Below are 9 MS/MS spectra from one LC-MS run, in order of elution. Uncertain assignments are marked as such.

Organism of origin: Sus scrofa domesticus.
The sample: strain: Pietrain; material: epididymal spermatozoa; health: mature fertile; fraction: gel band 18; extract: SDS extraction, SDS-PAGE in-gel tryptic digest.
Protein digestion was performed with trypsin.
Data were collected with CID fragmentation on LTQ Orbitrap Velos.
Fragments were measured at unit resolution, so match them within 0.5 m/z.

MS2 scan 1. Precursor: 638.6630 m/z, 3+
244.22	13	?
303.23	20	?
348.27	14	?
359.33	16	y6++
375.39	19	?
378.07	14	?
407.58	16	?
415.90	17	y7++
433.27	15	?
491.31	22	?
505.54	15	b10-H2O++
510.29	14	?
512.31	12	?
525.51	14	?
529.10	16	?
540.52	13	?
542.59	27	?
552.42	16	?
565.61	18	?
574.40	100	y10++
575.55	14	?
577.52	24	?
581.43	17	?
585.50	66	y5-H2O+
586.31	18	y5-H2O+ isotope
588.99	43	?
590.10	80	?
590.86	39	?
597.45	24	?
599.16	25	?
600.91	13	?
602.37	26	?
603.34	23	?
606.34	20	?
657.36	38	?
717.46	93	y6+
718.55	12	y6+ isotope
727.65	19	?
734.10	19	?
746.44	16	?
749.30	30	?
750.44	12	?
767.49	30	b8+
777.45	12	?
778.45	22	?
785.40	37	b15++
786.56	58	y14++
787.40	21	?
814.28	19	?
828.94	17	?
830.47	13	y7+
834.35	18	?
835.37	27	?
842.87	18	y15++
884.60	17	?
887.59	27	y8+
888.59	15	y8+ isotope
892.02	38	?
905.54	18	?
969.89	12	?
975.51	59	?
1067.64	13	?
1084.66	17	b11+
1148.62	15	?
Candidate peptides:
1) AGTITSHVPYGINQ(+0.98)KVNN 40%
2) AGTITSHVPYGIN(+0.98)QKVNN 30%
3) AGTITSHVPYGINQKVN(+0.98)N 20%
4) AGTITSHVPYGINQKVNN(+0.98) 10%
The doubt is over which residue is modified.
Neutral mass: 1912.967 Da

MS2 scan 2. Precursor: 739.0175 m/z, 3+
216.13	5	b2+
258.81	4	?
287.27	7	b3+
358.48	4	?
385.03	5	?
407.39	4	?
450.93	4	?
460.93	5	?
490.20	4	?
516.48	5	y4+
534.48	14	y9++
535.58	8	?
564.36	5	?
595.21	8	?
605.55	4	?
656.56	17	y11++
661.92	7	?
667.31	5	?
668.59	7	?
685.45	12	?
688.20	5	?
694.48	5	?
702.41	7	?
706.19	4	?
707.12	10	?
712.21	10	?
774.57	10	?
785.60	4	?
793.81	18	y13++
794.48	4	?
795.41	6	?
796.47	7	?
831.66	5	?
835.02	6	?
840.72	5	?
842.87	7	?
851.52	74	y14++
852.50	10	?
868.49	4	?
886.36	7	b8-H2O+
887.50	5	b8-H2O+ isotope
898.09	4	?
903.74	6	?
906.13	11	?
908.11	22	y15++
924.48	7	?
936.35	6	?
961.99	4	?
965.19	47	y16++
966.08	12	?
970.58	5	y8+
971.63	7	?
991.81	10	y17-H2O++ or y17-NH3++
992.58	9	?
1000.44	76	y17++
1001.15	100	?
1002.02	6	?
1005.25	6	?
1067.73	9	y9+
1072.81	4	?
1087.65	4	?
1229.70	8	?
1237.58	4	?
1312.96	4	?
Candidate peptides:
1) SQANLDN(+0.98)C(+57.02)PFPNQPDLQKK 95%
Modified residues: deamidation on N7 and carbamidomethylation on C8
Chemical formula: C94H147N27O33S
Calculated monoisotopic mass: 2214.0375 Da
Neutral mass: 2214.031 Da

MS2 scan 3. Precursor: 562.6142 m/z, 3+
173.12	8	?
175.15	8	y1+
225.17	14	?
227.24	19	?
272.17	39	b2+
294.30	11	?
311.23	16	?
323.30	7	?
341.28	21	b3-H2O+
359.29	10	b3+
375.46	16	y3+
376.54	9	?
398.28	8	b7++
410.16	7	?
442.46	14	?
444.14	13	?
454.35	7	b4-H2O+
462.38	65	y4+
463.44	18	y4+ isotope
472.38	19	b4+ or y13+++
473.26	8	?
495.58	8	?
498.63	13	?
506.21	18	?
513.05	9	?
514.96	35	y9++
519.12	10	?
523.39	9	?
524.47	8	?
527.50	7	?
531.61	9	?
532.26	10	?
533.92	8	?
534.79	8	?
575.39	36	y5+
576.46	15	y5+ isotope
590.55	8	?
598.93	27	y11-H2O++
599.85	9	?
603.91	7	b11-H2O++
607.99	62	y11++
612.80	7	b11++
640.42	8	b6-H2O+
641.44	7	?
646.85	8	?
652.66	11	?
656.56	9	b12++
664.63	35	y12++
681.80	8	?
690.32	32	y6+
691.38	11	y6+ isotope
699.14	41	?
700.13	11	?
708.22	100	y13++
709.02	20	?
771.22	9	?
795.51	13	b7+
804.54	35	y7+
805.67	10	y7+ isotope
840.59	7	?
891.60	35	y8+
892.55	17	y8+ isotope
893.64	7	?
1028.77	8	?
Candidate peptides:
1) C(+39.99)KSLVSHSNDLSSLR 75%
Neutral mass: 1684.821 Da

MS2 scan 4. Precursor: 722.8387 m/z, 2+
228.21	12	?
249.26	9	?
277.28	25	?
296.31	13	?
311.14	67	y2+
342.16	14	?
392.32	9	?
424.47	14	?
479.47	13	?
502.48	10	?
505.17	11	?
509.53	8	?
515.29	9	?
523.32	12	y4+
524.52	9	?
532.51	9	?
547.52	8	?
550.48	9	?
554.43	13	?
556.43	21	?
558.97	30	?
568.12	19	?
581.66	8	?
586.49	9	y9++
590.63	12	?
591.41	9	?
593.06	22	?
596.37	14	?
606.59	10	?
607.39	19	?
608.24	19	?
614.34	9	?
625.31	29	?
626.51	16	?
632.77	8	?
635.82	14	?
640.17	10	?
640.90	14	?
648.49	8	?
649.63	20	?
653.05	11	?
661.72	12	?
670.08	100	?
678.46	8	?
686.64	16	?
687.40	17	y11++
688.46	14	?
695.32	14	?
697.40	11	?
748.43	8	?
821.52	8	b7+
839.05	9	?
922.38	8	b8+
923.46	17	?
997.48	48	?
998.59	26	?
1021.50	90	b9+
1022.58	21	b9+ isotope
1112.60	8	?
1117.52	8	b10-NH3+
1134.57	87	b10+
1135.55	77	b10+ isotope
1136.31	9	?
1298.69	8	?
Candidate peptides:
1) ASN(+0.98)YRNNTVLYE 65%
2) ASNYRNN(+0.98)TVLYE 20%
3) ASNYRN(+0.98)NTVLYE 10%
The doubt is over which residue is modified.
Neutral mass: 1443.663 Da

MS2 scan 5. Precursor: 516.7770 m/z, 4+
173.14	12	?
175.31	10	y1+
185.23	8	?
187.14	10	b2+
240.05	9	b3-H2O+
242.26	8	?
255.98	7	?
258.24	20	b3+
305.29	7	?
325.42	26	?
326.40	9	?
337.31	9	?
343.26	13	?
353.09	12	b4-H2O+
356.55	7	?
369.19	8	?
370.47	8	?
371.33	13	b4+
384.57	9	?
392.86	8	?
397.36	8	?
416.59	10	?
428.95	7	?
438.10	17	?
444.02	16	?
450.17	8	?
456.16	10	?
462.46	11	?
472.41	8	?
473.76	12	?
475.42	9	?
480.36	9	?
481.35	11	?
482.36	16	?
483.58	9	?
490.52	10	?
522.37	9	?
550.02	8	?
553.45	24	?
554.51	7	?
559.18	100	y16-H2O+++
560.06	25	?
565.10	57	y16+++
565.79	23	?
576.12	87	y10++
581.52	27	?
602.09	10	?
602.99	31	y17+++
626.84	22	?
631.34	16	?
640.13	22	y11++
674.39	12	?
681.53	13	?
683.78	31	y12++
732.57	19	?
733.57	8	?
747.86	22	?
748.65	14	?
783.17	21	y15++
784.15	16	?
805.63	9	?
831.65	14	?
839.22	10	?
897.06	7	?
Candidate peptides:
1) ADALQAGASQFETSAAKLKR selected as M+1 95%
Modified residues: none
Chemical formula: C88H147N27O30
Calculated monoisotopic mass: 2062.0807 Da
Neutral mass: 2063.079 Da (M+1 peak)

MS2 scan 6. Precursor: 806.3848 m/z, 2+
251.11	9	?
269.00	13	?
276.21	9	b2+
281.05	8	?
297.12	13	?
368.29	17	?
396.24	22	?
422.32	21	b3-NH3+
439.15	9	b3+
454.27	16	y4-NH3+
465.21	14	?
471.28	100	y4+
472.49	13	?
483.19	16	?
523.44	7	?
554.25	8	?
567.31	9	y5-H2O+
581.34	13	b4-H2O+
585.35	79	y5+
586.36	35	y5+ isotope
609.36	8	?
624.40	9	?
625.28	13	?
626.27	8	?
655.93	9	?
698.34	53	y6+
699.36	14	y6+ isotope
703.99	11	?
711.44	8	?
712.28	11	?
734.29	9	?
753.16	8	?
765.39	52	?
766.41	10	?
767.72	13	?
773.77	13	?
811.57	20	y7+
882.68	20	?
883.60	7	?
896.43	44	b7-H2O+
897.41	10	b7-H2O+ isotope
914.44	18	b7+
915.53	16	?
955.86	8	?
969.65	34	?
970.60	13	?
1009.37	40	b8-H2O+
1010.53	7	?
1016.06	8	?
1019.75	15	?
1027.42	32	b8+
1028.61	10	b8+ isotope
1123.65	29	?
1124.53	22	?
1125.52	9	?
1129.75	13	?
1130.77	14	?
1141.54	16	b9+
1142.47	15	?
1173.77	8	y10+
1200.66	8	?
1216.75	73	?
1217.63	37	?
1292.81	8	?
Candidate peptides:
1) QM(+15.99)YC(+57.02)SDLLNPNLK 90%
Modified residues: oxidation on M2 and carbamidomethylation on C4
Chemical formula: C68H110N18O23S2
Calculated monoisotopic mass: 1610.7433 Da
Neutral mass: 1610.755 Da

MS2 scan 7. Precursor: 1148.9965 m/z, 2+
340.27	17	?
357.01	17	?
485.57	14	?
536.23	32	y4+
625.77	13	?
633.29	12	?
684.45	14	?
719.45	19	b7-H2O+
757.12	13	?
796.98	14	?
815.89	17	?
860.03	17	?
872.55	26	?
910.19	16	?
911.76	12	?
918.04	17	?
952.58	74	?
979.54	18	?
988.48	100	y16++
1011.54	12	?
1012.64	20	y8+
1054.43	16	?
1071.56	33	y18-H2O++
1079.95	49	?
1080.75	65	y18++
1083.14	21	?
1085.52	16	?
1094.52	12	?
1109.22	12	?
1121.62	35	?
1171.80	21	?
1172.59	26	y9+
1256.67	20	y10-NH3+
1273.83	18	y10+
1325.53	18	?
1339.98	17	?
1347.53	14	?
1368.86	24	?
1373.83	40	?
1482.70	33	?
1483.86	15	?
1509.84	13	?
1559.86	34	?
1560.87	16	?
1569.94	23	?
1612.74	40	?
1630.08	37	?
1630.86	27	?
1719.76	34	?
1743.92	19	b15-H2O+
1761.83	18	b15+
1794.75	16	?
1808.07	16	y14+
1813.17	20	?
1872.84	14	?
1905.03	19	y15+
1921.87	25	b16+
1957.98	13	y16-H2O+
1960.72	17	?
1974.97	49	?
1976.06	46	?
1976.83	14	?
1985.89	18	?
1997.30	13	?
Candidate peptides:
1) HPSAPSC(+57.02)WTTC(+57.02)TN(+0.98)FLC(+57.02)TQK 45%
2) HPSAPSC(+57.02)WTTC(+57.02)TNFLC(+57.02)TQK selected as M+1 15%
3) HPSAPSC(+57.02)WTTC(+57.02)TNFLC(+57.02)TQ(+0.98)K 10%
Neutral mass: 2295.978 Da

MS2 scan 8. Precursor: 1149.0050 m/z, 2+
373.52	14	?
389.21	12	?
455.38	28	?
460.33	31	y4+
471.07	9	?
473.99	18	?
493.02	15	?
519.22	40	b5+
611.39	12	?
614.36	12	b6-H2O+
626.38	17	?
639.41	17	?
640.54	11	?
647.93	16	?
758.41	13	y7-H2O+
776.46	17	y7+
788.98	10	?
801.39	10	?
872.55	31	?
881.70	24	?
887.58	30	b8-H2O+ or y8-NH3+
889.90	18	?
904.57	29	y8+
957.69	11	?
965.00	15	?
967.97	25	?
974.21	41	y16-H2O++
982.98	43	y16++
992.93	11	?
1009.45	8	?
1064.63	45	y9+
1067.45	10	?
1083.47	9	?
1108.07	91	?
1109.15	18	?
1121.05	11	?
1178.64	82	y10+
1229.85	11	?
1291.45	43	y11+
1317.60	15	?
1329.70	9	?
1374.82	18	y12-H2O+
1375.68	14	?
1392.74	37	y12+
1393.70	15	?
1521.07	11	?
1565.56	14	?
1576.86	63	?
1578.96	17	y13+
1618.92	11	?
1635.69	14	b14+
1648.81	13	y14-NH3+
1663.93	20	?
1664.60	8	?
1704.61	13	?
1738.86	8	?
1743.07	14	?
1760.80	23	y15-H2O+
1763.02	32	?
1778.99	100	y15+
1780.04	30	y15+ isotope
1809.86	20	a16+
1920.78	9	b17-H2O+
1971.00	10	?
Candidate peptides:
1) GM(+15.99)GAWP(+15.99)SWTLNC(+57.02)QNSDTLAR 40%
2) GM(+15.99)GAWPSW(+15.99)TLNC(+57.02)QNSDTLAR 30%
The doubt is over which residue is modified.
Neutral mass: 2295.995 Da

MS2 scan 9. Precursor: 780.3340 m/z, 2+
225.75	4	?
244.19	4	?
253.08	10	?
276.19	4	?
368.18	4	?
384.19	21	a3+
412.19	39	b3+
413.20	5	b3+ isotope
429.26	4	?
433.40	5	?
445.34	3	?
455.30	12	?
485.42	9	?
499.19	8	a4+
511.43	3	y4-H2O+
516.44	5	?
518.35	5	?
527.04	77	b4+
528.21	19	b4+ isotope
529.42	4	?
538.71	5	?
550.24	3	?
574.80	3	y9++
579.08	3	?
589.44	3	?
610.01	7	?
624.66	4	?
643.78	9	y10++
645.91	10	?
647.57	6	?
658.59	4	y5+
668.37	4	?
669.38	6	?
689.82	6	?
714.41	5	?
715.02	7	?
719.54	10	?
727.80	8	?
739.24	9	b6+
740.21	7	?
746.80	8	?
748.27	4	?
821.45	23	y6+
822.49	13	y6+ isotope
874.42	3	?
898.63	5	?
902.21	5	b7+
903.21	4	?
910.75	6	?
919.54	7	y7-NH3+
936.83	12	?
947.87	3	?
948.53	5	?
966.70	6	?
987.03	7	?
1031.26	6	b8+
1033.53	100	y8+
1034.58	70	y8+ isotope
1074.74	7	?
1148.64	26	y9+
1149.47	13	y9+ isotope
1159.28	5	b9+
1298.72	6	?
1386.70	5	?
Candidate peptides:
1) C(+39.99)MHDPDYEQLLR 75%
Neutral mass: 1558.653 Da